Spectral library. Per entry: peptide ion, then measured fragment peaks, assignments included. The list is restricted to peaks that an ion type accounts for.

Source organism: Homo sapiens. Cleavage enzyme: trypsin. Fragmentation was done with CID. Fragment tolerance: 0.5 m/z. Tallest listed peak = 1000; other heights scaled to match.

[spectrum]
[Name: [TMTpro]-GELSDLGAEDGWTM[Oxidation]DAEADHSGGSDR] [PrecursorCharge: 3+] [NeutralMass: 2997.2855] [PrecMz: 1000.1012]
| Ion m/z | height | Ion |
| --- | --- | --- |
| 491.3 | 196 | y5 or b2 |
| 578.3 | 370 | y6 |
| 715.3 | 575 | y7 |
| 716.3 | 294 | y7 isotope |
| 732.8 | 272 | y14++ |
| 806.5 | 1000 | b5 |
| 830.4 | 504 | y8 |
| 854.8 | 394 | y16++ |
| 901.4 | 338 | y9 |
| 902.5 | 194 | y9 isotope |
| 919.5 | 402 | b6 |
| 920.5 | 187 | b6 isotope |
| 976.5 | 267 | b7 or y18++ |
| 1030.4 | 230 | y10 |
| 1047.6 | 238 | b8 |
| 1097.0 | 204 | y21++ |
| 1101.5 | 449 | y11 |
| 1176.6 | 353 | b9 |
| 1211.0 | 251 | b20++ |
| 1291.7 | 849 | b10 |
| 1292.6 | 287 | b10 isotope |
| 1348.7 | 281 | b11 |
| 1464.5 | 359 | y14 |
| 1534.7 | 307 | b12 |
Estimated probability: 99%

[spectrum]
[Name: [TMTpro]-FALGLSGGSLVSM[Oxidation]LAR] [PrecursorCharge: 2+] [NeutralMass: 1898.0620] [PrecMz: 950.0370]
| Ion m/z | height | Ion |
| --- | --- | --- |
| 424.3 | 199 | a1 |
| 452.3 | 729 | b1 |
| 523.4 | 877 | b2 |
| 636.5 | 1000 | b3 |
| 693.5 | 477 | b4 |
| 806.5 | 710 | b5 |
| 807.5 | 180 | b5 isotope |
| 893.5 | 407 | b6 |
| 932.4 | 344 | y9-NH3 |
| 941.0 | 315 | precursor-H2O++ |
| 1006.5 | 323 | y10 |
| 1093.6 | 611 | y11 |
| 1263.7 | 974 | y13 |
| 1264.7 | 291 | y13 isotope |
| 1306.8 | 388 | b11 |
| 1376.8 | 402 | y14 |
| 1447.8 | 530 | y15 |
| 1448.8 | 243 | y15 isotope |
Estimated probability: 99%

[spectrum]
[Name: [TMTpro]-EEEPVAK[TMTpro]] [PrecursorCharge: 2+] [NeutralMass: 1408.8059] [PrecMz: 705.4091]
| Ion m/z | height | Ion |
| --- | --- | --- |
| 451.3 | 1000 | y1 |
| 522.3 | 230 | y2 |
| 604.4 | 376 | y3-NH3 |
| 692.4 | 520 | b3 |
| 696.4 | 848 | precursor-H2O++ |
| 718.5 | 361 | y4 |
Estimated probability: 95%

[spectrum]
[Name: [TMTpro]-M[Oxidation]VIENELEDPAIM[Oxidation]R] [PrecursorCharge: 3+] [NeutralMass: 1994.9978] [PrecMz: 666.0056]
| Ion m/z | height | Ion |
| --- | --- | --- |
| 322.2 | 141 | y2 |
| 518.8 | 1000 | b6++ |
| 551.3 | 194 | b2 |
| 575.3 | 530 | b7++ |
| 602.3 | 163 | y10++ |
| 603.3 | 490 | y5 |
| 604.4 | 120 | y5 isotope |
| 639.8 | 358 | b8++ |
| 718.4 | 666 | y6 |
| 719.3 | 171 | y6 isotope |
| 793.6 | 228 | b4 |
| 847.4 | 705 | y7 |
| 848.4 | 156 | y7 isotope |
| 960.5 | 219 | y8 |
| 1036.6 | 210 | b6 |
| 1037.6 | 128 | b6 isotope |
Estimated probability: 99%

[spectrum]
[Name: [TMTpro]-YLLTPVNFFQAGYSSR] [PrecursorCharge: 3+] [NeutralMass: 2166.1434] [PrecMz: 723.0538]
| Ion m/z | height | Ion |
| --- | --- | --- |
| 349.2 | 278 | y3 |
| 512.2 | 182 | y4 |
| 569.3 | 480 | y5 |
| 626.8 | 927 | b8++ |
| 640.2 | 250 | y6 |
| 686.8 | 801 | y12++ |
| 694.6 | 492 | b3 |
| 700.4 | 167 | b9++ |
| 768.3 | 284 | y7 |
| 795.5 | 1000 | b4 |
| 796.4 | 223 | b4 isotope |
| 799.9 | 811 | b11++ |
| 828.4 | 355 | b12++ |
| 909.9 | 208 | b13++ |
| 915.4 | 476 | y8 |
| 991.6 | 226 | b6 |
Estimated probability: 99%